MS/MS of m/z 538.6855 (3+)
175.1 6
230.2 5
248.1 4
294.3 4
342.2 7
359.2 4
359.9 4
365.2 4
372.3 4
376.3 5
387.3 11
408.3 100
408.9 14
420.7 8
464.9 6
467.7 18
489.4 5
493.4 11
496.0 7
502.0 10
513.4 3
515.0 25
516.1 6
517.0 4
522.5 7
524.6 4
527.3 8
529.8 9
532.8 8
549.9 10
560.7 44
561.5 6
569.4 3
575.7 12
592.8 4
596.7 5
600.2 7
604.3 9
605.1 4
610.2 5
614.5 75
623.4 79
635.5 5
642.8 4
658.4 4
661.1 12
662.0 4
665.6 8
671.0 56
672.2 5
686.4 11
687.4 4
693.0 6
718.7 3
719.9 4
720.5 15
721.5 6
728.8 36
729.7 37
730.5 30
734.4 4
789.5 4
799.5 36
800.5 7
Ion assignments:
* 175.1 = y1 +R
* 387.3 = y3 +LV
* 686.4 = y6 +GLE
* 799.5 = y7 +I
* 408.3 = b3++ +[+229.1629]-K[+229.1629]LD
* 493.4 = b5++ +IG
* 549.9 = b6++ +L
* 614.5 = b7++ +E
* 671.0 = b8++ +L
* 720.5 = b9++ +V
* 532.8 = prec-H2O+++
* 687.4 = y6 isotope
* 800.5 = y7 isotope
Leading candidate: [+229.1629]-K[+229.1629]LDIGLELVR - 99%
Modified residues: a TMT 6/10/11-plex tag on the N-terminus and a TMT 6/10/11-plex tag on K1 | Molecular formula: C68[13C]8H134N16[15N]2O19 | Bonds covered: 7 of 9 | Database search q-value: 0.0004 | Organism: Mus musculus | Residues whose order the peaks leave open: K1-D3

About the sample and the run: The specimen is from Mus musculus. Proteins were cut into peptides with trypsin. Data were collected with CID fragmentation on LTQ Orbitrap Velos. Fragment masses are of low resolution, good to about 0.5 m/z.